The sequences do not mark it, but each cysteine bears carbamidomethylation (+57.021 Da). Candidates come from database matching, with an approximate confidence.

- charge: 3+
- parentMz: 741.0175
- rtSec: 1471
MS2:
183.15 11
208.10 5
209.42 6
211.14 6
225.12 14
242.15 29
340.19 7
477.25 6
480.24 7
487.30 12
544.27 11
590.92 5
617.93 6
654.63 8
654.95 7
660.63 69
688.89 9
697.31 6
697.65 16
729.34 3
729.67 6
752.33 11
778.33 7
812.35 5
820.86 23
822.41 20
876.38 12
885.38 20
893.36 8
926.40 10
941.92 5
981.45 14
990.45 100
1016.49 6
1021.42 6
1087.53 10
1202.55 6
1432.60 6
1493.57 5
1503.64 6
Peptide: IQPIEHADDDAGHGYDRPSK [confident]
Modified residues: none; Calculated mass: 2220.0196 Da; Matched intensity: 79%; Bond coverage: 12 of 19
Labelled peaks: 183.15 internal-PI-CO, 211.14 internal-PI, 225.12 b2-NH3, 242.15 b2, 340.19 internal-PIE, 477.25 internal-PIEH, 480.24 y8^2, 487.30 y4, 544.27 y10^2, 660.63 y18^3, 752.33 y14^2, 812.35 y15-NH3^2, 820.86 y15^2, 822.41 y7, 876.38 y16-H2O^2, 885.38 y16^2, 941.92 y17^2, 981.45 y18-H2O^2, 990.45 y18^2, 1016.49 y9, 1087.53 y10, 1202.55 y11, 1432.60 y13, 1503.64 y14

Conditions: Organism: Burkholderia sp. H5.7(2011). Recorded for this sample: strain: SRS-46; genome: SAMN08567954; material: cells; treatment: uranyl nitrate; dose: 1000 µM uranium; time: 1 day; medium: 4 M medium with 0.04% yeast extract. The protease here was trypsin. Instrument: Q Exactive.